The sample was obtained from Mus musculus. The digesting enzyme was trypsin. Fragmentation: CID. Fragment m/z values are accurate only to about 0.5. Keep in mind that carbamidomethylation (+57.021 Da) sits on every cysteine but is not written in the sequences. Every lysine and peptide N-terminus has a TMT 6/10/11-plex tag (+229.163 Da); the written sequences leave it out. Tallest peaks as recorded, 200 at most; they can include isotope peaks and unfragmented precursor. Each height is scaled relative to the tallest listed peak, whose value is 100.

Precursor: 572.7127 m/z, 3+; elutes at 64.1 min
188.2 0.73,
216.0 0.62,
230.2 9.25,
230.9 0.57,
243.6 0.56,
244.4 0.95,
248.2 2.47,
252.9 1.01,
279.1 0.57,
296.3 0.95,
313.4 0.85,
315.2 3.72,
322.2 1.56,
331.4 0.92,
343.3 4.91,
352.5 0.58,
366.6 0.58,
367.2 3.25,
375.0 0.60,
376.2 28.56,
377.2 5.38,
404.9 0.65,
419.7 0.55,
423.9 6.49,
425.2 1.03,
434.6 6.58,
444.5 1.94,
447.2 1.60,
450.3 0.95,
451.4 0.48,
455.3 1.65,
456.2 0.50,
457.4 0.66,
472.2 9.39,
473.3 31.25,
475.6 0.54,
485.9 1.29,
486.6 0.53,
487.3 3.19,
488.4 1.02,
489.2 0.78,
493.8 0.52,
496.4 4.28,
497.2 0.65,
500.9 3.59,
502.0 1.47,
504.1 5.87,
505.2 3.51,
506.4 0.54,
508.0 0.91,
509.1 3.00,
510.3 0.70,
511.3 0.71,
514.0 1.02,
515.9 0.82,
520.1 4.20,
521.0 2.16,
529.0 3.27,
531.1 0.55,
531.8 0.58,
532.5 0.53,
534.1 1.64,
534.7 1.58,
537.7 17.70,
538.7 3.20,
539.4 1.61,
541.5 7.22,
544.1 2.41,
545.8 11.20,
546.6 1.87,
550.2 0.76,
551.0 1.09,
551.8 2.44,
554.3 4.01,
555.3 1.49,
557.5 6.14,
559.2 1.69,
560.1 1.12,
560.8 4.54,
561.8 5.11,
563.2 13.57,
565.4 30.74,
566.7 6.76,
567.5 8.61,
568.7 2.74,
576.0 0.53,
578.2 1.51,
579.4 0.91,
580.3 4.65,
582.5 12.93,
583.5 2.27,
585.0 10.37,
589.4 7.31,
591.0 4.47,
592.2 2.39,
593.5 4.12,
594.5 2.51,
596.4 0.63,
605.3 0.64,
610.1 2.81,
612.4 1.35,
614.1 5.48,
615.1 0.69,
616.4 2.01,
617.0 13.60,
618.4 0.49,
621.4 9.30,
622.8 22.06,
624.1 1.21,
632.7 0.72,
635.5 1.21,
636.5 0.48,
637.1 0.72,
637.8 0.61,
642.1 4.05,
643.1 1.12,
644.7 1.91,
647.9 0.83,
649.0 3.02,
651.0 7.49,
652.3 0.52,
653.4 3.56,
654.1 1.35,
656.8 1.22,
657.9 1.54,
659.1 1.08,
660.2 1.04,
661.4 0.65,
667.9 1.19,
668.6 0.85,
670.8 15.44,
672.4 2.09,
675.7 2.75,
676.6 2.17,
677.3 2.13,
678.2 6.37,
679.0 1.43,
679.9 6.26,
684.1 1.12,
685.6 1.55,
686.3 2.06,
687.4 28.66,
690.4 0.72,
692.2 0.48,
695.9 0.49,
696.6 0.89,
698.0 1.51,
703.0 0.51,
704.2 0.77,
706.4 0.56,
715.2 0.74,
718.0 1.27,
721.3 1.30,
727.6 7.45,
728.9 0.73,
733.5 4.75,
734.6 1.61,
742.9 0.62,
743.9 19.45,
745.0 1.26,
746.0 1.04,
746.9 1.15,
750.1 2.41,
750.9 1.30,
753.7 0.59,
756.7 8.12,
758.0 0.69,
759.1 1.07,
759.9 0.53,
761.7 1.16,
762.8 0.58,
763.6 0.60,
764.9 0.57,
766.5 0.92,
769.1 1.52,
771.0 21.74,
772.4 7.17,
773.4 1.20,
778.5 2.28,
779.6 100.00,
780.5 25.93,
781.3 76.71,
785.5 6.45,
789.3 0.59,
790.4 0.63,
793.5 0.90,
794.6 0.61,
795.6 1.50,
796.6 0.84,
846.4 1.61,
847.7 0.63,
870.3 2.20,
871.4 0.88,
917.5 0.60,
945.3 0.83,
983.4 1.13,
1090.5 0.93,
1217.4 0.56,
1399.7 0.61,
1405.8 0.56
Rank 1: IEGLEVLKK 99%
Formula: C71[13C]12H145N14[15N]3O20 | Explained intensity: 20% | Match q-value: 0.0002 | From protein: Protein phosphatase 1 regulatory subunit 7 (Ppp1r7, Q3UM45) | Neutral mass: 1715.116 Da
Peak labels: y(1) = 376.2 | y(2) = 733.5 | y(4)²⁺ = 473.3 | y(5)²⁺ = 537.7 | y(7)²⁺ = 622.8 | y(8)²⁺ = 687.4 | b(1) = 343.3 | b(2) = 472.2 | b(6) = 870.3 | b(8)²⁺ = 670.8 | a(1) = 315.2 | y(2)+i = 734.6 | b(6)+i = 871.4